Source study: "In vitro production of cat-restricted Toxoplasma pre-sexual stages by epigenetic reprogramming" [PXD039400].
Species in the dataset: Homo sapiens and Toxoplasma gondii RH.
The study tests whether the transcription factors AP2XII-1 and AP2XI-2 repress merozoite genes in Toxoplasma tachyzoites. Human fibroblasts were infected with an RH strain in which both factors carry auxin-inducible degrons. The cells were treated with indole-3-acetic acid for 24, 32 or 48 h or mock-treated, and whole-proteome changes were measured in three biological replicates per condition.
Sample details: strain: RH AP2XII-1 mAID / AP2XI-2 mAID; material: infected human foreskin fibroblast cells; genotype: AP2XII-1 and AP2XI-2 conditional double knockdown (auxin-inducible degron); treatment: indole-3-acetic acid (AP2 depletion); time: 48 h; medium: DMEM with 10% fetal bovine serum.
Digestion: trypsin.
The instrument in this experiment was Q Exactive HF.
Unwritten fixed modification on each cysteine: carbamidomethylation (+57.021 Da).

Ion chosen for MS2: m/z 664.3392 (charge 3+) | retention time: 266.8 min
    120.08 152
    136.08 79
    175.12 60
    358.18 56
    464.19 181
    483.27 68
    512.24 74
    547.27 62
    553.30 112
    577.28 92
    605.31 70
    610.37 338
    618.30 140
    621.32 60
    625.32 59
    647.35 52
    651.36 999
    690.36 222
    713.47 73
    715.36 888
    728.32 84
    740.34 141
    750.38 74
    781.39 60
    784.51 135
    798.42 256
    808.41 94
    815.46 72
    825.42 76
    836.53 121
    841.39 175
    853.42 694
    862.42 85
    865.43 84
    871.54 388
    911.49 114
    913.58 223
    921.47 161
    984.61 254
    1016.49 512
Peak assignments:
ion	m/z
y1+	175.12
y4+	547.27
y5+	618.30
y6+	715.36
y6++	358.18
y7+	862.42
b3+	464.19
b4+	577.28
b5+	690.36
b6+	853.42
b7+	1016.49
y4-CH4SO+	483.27
y6-CH4SO+	651.36
y7-CH4SO+	798.42
internal-YLLY	553.30
immonium F	120.08
immonium Y	136.08
Ranking:
#1 YHYLLYYLFPAM(ox)QPR (confident)
Modifications: oxidation on M12 | Share of listed intensity explained: 61% | Bonds covered: 10 of 14 | Stretches of unproven order: Y1-Y3, M12-P14